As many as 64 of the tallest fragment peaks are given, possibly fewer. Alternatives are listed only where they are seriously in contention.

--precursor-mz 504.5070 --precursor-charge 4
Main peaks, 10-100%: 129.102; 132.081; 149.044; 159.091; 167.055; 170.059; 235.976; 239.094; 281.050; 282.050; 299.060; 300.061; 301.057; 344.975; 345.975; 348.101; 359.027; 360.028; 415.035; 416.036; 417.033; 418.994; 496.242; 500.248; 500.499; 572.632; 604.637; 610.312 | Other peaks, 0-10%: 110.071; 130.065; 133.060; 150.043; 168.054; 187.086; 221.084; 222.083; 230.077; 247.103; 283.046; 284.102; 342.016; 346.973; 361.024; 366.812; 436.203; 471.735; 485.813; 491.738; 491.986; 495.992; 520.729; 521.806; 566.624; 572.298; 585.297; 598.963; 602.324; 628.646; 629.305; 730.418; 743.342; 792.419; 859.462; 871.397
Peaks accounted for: y1 at 133.060, immonium W at 159.091, y2-NH3 at 230.077, y2 at 247.103, b2-NH3 at 284.102, parent-NH3(4+) at 500.248, parent-NH3(4+) M+1 at 500.499, b8-NH3(2+) at 520.729, y14(3+) at 572.298, y14(3+) M+1 at 572.632, y5 at 602.324, y15(3+) at 610.312, y6 at 730.418, y7 at 859.462
Possible identities: {"WNQRQSEQVEKNKINN": 0.99}
Matched intensity: 19%
Cleavages seen: 7 of 15
Source protein: Clathrin light chain B (CLTB, P09497)
Residues: 139-154
Taxon: Homo sapiens
Measured neutral mass: 2013.999 Da
Order taken from the database: Q3-V9, N12-I14

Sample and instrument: The biological material was derived from Homo sapiens. Experimental condition: material: tumor tissue; clinical group: clear cell renal cell carcinoma; extract: HLA class II peptides (Tü39 and L243 immunoprecipitation). Protease treatment was omitted before the peptides were measured. Spectra from LTQ Orbitrap, fragmentation method HCD.